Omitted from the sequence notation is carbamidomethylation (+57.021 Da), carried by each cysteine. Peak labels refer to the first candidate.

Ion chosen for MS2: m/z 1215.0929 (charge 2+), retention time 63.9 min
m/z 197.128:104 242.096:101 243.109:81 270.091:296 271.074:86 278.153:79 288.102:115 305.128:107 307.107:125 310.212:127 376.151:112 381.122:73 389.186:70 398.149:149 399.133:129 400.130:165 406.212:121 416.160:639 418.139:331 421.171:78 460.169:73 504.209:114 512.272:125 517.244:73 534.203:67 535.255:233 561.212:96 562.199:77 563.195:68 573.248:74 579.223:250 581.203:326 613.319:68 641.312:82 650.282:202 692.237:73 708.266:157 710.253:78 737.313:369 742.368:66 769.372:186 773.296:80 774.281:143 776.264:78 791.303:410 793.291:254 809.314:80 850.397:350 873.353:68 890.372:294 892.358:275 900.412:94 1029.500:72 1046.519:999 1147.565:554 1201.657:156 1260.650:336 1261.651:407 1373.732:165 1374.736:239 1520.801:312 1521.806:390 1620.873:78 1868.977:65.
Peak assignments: 278.153 [y2 +MK], 406.212 [y3 +Q], 535.255 [y4 +E], 650.282 [y5 +D], 737.313 [y6 +S], 850.397 [y7 +L], 1046.519 [y9 +PV], 1147.565 [y10 +T], 1260.650 [y11 +L], 1373.732 [y12 +I], 1520.801 [y13 +F], 389.186 [y3-NH3], 517.244 [y4-H2O], 1029.500 [y9-NH3], 400.130 [b3-NH3], 563.195 [b4-NH3], 692.237 [b5-NH3], 892.358 [b7-NH3], 197.128 [int(PV)], 243.109 [int(NQ)], 310.212 [int(PVL)], 421.171 [int(QYE)], 460.169 [int(SDEQ)], 512.272 [int(PVLSD)], 641.312 [int(PVLSDE)], 1261.651 [y11 iso1], 1374.736 [y12 iso1], 1521.806 [y13 iso1]
Leading candidate: (+43.01)-MNQYETVFILTPVLSDEQMK
Confidence: tentative

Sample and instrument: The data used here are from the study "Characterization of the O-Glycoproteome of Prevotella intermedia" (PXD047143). Species of origin: Prevotella intermedia ATCC 25611 = DSM 20706. Sample details: strain: ATCC 25611. Cleaved with trypsin. Measurements were performed with Orbitrap Fusion Lumos as the instrument.